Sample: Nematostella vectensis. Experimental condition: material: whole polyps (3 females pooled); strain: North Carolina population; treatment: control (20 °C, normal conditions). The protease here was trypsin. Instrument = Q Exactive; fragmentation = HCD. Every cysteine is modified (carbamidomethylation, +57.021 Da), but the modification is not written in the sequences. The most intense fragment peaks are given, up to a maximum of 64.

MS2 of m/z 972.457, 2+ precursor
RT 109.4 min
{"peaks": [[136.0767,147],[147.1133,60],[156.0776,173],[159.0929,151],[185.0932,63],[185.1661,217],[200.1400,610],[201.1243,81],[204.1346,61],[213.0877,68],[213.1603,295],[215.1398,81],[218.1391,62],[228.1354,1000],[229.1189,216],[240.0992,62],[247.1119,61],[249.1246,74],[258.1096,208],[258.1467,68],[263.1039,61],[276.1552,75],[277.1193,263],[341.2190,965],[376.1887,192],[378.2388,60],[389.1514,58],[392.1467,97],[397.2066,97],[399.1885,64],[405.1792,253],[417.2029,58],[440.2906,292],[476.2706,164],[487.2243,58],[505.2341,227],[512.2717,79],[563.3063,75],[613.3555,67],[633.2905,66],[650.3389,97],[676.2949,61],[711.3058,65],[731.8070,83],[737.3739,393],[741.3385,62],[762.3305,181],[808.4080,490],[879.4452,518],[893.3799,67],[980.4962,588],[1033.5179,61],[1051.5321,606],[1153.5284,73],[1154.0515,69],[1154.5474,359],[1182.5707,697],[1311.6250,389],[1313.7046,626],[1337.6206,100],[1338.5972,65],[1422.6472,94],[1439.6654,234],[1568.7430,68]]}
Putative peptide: LDFEQEM(+15.99)ATAAASSSLEK
Chance of being right: 99%
Not ruled out: n/a
Modified residues: oxidation on M7; Formula: C81H130N20O33S; Theoretical neutral mass: 1942.8830 Da; Bond coverage: 10 of 17; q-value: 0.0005; Measured neutral mass: 1942.899 Da
Peak labels:
y_1 147.1133
y_2 276.1552
y_4 476.2706
y_5 563.3063
y_6 650.3389
y_12 1182.5707
y_13 1311.6250
y_14 1439.6654
b_2 229.1189
b_3 376.1887
b_4 505.2341
b_5 633.2905
b_6 762.3305
y_2-H2O 258.1467
y_14-NH3 1422.6472
b_4-H2O 487.2243
a_2 201.1243
int(DFE) 392.1467
int(FEQ) 405.1792